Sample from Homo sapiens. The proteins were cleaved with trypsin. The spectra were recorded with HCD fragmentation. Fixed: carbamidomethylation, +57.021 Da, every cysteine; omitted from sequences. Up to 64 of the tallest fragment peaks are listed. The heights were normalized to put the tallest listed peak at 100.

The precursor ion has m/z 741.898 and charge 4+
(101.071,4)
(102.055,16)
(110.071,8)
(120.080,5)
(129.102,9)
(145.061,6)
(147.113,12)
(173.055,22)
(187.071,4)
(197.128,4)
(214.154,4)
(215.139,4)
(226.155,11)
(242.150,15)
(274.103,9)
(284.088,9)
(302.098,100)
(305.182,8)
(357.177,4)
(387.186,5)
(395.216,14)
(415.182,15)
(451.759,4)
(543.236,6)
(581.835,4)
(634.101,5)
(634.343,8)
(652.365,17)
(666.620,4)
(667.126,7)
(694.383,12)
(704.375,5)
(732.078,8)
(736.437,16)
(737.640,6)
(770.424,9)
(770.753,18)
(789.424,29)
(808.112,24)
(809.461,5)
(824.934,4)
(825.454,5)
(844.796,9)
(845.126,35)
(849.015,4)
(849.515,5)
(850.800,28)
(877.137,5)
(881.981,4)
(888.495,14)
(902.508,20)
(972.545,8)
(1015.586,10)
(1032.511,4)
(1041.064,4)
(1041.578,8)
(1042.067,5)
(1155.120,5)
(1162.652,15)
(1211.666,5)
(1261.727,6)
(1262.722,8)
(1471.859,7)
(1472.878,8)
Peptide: DGEIQLDLHSCPKPIVFIIHSFLSAK
Probability correct: 99%
Chemical formula: C136H214N34O38S | Intensity explained: 82% | Bonds covered: 18 of 25 | Measured neutral mass: 2963.563 Da
Annotated peaks: imm. Q at 101.071 | imm. E at 102.055 | imm. H at 110.071 | imm. F at 120.080 | y1-H2O at 129.102 | a2 at 145.061 | y1 at 147.113 | b2 at 173.055 | GE internal at 187.071 | IQ-CO internal at 214.154 | PK internal at 226.155 | IQ internal at 242.150 | a3 at 274.103 | b3-H2O at 284.088 | b3 at 302.098 | y3 at 305.182 | QLD internal at 357.177 | a4 at 387.186 | y7^2 at 395.216 | b4 at 415.182 | y8^2 at 451.759 | b5 at 543.236 | y10^2 at 581.835 | y6 at 652.365 | y23^4 at 666.620 | y18^3 at 694.383 | y19^3 at 732.078 | y13^2 at 736.437 | prec-NH3^4 at 737.640 | y20^3 at 770.424 | y20^3+i at 770.753 | y7 at 789.424 | y21^3 at 808.112 | y15^2 at 849.015 | y15^2+i at 849.515 | y22^3 at 850.800 | y23^3 at 888.495 | y8 at 902.508 | y17^2 at 972.545 | y9 at 1015.586 | y18^2 at 1041.064 | y20^2 at 1155.120 | y10 at 1162.652 | y21^2 at 1211.666 | y11 at 1261.727 | y11+i at 1262.722 | y13 at 1471.859